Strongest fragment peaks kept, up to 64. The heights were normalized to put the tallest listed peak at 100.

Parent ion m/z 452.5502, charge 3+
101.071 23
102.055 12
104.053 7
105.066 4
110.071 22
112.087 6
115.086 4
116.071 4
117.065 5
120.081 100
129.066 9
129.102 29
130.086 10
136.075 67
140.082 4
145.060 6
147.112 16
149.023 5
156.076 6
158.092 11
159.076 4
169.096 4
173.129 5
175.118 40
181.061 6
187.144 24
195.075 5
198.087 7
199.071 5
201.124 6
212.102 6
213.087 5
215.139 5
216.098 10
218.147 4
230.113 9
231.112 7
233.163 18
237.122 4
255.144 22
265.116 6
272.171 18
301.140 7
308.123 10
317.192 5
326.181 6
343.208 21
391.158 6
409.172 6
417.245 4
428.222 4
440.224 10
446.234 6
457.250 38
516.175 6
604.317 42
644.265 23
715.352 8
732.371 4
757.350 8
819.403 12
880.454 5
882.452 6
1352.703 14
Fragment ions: [(175.118, "y1 +R"), (272.171, "y2 +P"), (343.208, "y3 +A"), (457.250, "y4 +N"), (604.317, "y5 +F"), (732.371, "y6 +Q"), (819.403, "y7 +S"), (145.060, "b2 +SG"), (308.123, "b3 +Y"), (409.172, "b4 +T"), (158.092, "y1-NH3"), (255.144, "y2-NH3"), (326.181, "y3-NH3"), (440.224, "y4-NH3"), (715.352, "y6-NH3"), (391.158, "b4-H2O"), (117.065, "a2"), (169.096, "internal AP"), (198.087, "internal QS-H2O"), (212.102, "internal TQ-H2O"), (216.098, "internal QS"), (230.113, "internal TQ"), (237.122, "internal YT-CO"), (265.116, "internal YT"), (101.071, "Q immonium"), (112.087, "R-NH3 immonium"), (120.081, "F immonium"), (136.075, "Y immonium")]
Possible sequences: {"SGYTQSQFNAPR": "99%"}
Molecular formula: C58H86N18O20
Matched intensity: 62%
Bonds covered: 10 of 11
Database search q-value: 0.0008
Taxon: Rattus norvegicus
Neutral mass: 1354.629 Da
Specificity: one end was not made by the enzyme
Stretches of unproven order: S1-G2

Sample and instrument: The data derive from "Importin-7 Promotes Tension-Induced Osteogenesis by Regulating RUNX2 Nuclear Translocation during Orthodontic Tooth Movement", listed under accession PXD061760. Sample organism: Rattus norvegicus. Sample details: material: bone marrow mesenchymal stem cells (lysate); pull-down: anti-IPO7 antibody; extract: immunoprecipitate. Proteolysis was carried out with trypsin. Tandem mass spectra were obtained on Q Exactive. Fragments with a clear isotope pattern were recalculated as singly charged ions.